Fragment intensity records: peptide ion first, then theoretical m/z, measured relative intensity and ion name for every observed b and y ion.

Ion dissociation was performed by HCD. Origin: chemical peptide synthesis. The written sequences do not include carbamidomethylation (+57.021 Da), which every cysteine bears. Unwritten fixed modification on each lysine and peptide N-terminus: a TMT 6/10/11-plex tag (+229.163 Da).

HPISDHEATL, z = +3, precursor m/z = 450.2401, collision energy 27
	132.102,33 y1
	233.150,47 y2
	289.187,13 b3^2+
	367.229,83 b1
	458.746,66 b6^2+
	491.746,12 y9^2+
	523.267,81 b7^2+
	558.785,100 b8^2+
	609.309,39 b9^2+
	772.347,21 y7
	779.425,12 b5

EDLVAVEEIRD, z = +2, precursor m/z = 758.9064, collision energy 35
	290.146,10 y2
	359.213,29 b1
	403.230,90 y3
	474.240,100 b2
	532.273,24 y4
	587.324,38 b3
	661.315,10 y5
	686.392,52 b4
	692.388,48 b10^2+
	757.429,76 b5
	760.384,10 y6
	831.421,24 y7
	856.498,38 b6
	930.489,19 y8
	985.540,29 b7
	1043.573,43 y9
	1114.583,43 b8
	1158.600,19 y10
	1227.667,5 b9

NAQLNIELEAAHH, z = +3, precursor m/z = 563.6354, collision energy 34
	156.077,23 y1
	293.136,20 y2
	339.172,4 y6^2+
	344.213,8 b1
	364.173,11 y3
	415.250,23 b2
	435.210,22 y4
	460.235,1 y8^2+
	543.309,100 b3
	564.253,22 y5
	656.393,34 b4
	677.337,29 y6
	770.436,61 b5
	806.379,21 y7
	883.520,6 b6
	919.463,5 y8
	1012.562,7 b7
	1033.506,3 y9

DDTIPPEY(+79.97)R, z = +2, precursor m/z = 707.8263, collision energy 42
	175.119,46 y1
	345.197,28 b1
	418.149,75 y2
	460.224,97 b2
	547.191,3 y3
	561.272,100 b3
	644.244,17 y4
	674.356,46 b4
	741.297,88 y5
	771.409,2 b5
	854.381,5 y6
	955.428,15 y7
	997.504,2 b7
	1070.455,10 y8
	1240.534,2 b8

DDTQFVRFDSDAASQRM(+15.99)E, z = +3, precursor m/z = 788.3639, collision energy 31
	148.060,1 y1
	295.096,4 y2
	345.197,7 b1
	451.197,1 y3
	460.224,27 b2
	546.288,13 b7^2+
	561.272,2 b3
	579.255,2 y4
	619.822,2 b8^2+
	666.288,2 y5
	677.335,72 b9^2+
	689.330,12 b4
	720.852,2 b10^2+
	737.325,2 y6
	764.346,4 y13^2+
	778.365,100 b11^2+
	808.362,25 y7
	813.883,9 b12^2+
	836.399,9 b5
	849.402,12 b13^2+
	892.918,5 b14^2+
	901.910,1 y15^2+
	923.389,1 y8
	935.467,3 b6
	952.434,9 y16^2+
	956.947,5 b15^2+
	1009.947,2 y17^2+
	1010.421,11 y9
	1125.448,1 y10
	1272.516,2 y11

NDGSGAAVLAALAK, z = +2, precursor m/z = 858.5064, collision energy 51
	344.213,41 b1
	376.276,44 y1
	447.313,25 y2
	459.240,77 b2
	516.262,18 b3
	560.397,7 y3
	603.294,28 b4
	631.434,5 y4
	660.315,68 b5
	702.471,4 y5
	731.352,100 b6
	802.389,77 b7
	901.458,30 b8
	1014.542,10 b9
	1085.579,4 b10

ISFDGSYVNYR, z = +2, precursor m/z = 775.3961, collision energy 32
	175.119,25 y1
	338.182,8 y2
	343.254,39 b1
	430.286,17 b2
	452.225,6 y3
	551.294,6 y4
	577.355,6 b3
	692.382,64 b4
	714.357,3 y5
	749.403,8 b5
	836.435,28 b6
	858.410,100 y7
	973.437,11 y8
	999.498,28 b7
	1098.567,14 b8
	1120.506,11 y9
	1207.538,50 y10
	1212.610,14 b9
	1375.673,8 b10